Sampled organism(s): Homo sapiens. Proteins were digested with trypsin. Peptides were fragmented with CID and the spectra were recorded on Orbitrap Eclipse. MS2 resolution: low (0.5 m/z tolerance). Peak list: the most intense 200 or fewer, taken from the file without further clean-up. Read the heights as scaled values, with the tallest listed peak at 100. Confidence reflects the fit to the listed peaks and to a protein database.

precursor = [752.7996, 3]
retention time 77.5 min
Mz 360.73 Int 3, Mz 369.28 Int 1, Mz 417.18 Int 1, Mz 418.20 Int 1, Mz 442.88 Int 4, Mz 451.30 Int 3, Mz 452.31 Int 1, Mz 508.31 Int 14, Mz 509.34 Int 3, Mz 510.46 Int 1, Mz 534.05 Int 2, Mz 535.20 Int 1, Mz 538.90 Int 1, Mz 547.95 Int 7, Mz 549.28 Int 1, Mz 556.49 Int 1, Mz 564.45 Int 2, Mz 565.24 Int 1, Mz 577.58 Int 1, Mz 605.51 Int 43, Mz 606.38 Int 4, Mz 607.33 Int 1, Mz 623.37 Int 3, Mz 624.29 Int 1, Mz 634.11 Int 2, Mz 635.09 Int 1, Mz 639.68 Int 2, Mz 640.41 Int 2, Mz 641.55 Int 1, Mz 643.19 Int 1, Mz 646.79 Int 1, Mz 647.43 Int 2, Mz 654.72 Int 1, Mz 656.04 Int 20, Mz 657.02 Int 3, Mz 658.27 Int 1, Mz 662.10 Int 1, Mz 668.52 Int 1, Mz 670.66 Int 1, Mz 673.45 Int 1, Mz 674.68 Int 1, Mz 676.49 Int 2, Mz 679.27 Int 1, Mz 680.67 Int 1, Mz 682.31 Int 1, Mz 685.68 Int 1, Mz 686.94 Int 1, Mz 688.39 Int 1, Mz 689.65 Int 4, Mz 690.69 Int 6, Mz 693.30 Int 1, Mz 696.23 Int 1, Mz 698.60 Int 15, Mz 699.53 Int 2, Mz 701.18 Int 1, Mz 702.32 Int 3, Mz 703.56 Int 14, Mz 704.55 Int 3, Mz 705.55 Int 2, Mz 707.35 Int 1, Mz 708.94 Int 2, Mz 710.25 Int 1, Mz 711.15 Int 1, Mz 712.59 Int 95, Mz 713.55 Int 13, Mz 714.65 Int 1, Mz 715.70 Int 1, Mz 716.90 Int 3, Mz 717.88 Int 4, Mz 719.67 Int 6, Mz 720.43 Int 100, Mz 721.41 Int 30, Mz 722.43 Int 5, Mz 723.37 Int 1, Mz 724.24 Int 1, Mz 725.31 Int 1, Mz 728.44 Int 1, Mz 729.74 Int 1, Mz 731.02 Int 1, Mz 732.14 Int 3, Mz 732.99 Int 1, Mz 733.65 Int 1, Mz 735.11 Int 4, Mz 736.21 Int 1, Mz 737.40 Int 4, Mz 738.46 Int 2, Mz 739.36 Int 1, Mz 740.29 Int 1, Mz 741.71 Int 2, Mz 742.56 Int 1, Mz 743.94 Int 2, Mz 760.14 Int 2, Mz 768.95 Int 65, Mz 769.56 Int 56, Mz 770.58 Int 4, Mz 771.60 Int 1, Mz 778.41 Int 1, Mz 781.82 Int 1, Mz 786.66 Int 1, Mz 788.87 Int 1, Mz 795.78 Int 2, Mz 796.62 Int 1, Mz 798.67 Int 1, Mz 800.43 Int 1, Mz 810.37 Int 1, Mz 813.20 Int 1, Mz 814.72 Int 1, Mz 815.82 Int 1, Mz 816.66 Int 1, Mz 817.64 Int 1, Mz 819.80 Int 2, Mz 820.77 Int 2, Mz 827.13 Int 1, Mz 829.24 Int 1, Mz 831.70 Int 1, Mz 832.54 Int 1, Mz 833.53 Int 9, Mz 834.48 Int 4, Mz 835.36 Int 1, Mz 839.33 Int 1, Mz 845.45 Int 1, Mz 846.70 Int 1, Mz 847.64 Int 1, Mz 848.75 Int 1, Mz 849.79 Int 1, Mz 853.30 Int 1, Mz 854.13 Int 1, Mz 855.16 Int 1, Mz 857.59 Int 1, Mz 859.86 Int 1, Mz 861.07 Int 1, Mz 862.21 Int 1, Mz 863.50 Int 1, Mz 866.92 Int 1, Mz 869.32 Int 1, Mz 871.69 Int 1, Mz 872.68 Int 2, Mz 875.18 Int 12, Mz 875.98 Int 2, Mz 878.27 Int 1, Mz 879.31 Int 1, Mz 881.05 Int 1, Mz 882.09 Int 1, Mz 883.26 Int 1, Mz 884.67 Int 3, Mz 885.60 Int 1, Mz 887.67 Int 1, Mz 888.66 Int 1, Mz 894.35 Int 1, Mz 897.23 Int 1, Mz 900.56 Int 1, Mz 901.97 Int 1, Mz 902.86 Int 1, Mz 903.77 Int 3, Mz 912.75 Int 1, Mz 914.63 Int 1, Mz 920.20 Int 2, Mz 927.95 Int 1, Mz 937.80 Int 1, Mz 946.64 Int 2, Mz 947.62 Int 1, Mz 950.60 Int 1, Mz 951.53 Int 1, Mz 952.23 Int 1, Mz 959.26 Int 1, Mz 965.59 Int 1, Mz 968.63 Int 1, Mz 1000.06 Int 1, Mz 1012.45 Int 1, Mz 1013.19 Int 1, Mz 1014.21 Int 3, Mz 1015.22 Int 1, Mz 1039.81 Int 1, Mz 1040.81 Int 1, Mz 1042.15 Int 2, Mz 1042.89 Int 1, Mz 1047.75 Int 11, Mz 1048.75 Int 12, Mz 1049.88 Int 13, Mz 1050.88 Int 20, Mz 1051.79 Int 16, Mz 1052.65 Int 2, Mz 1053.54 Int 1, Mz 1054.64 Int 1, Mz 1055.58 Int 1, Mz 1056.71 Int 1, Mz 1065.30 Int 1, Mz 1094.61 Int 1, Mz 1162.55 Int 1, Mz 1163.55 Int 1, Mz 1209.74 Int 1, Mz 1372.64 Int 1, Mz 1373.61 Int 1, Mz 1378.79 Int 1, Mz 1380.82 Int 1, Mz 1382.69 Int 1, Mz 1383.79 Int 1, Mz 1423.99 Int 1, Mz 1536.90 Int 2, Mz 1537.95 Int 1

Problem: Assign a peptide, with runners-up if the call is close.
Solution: [TMTpro]-K[TMTpro]FPLDTLIPDGK[TMTpro]
Assignment confidence: very strong, 99%

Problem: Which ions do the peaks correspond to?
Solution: y4 at 720.43, b7^2+ at 712.59, b8^2+ at 768.95, b5^2+ at 605.51, y4 M+1 at 721.41, b6^2+ at 656.04, y2 at 508.31, b7-H2O^2+ or y4-NH3 at 703.56, b10^2+ at 875.18, y7 at 1047.75, y5 at 833.53, b4^2+ at 547.95, b2^2+ at 442.88, b1 at 737.40, y5 M+1 at 834.48, y3 at 623.37, y4^2+ at 360.73, y1 at 451.30, y2 M+1 at 509.34, y4-H2O at 702.32, b2 at 884.67, b11^2+ at 903.77, b1 M+1 at 738.46, y3 M+1 at 624.29, y1 M+1 at 452.31, b2 M+1 at 885.60